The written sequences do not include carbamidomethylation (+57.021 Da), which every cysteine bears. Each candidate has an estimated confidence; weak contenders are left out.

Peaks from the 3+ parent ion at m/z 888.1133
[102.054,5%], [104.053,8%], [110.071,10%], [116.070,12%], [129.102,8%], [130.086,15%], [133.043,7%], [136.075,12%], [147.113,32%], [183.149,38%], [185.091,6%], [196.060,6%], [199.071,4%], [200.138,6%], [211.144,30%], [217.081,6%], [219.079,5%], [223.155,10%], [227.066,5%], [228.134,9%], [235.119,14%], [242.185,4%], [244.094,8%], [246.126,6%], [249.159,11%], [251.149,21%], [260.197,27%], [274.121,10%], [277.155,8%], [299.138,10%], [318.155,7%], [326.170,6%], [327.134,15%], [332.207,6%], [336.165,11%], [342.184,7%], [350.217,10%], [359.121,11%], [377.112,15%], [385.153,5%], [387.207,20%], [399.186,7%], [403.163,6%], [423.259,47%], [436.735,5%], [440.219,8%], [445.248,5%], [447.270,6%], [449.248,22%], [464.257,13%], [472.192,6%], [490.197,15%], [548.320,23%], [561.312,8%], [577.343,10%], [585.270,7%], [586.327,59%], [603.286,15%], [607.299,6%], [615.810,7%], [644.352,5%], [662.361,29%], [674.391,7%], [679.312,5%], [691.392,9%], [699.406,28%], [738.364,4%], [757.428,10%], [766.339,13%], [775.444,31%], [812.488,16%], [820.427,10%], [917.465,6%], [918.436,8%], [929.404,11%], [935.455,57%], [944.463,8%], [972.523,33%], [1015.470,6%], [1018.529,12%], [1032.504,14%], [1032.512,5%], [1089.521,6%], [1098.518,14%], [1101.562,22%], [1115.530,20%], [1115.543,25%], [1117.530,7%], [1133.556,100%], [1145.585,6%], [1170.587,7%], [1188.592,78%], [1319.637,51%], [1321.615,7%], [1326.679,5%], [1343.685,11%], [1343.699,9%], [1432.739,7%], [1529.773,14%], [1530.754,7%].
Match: TPHLVNLNEDPLMSECLLYYIK
Confidence: very strong
Precursor mass error: -0.1 ppm
Explained intensity: 77%
Cleavages seen: 19 of 21
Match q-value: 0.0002
Stretches of unproven order: T1-H3
Ion assignments:
b10 1133.556
y9 1188.592
y4 586.327
y10 1319.637
y3 423.259
internal PL-CO 183.149
y7 972.523
y1 147.113
b7 775.444
internal PL 211.144
b6 662.361
y5 699.406
y2 260.197
b10-H2O 1115.543
b5 548.320
b4 449.248
y8 1101.562
internal HL 251.149
internal CLL 387.207
y6 812.488
y1-NH3 130.086
internal YY 327.134
internal SECL 490.197
internal SEC 377.112
y12 1529.773
internal PH 235.119
b9 1018.529
immonium Y 136.075
b3 336.165
internal LY-CO 249.159
internal NED 359.121
internal HL-CO 223.155
internal CL 274.121
immonium H 110.071
internal HLV 350.217
b7-H2O 757.428
internal YY-CO 299.138
internal NL 228.134
b12 1343.699
y1-H2O 129.102
immonium M 104.053
internal LY 277.155
internal NE 244.094
internal PHLVN 561.312
internal LYY 440.219
b11++ 615.810
internal PLM 342.184
b3-H2O 318.155
y9-H2O 1170.587
immonium C(cam) 133.043
internal SE 217.081
internal CL-CO 246.126
internal ECL 403.163
internal PHLV 447.270
internal DPL 326.170
internal NL-CO 200.138
b11-NH3++ 607.299
internal ECL-H2O 385.153
b8-NH3++ 436.735
internal MS 219.079
b8++ 445.248
b6-H2O 644.352
immonium E 102.054
b12-NH3 1326.679
internal SE-H2O 199.071
y2-H2O 242.185

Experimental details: Proteolysis: trypsin. The data come from Orbitrap Fusion Lumos.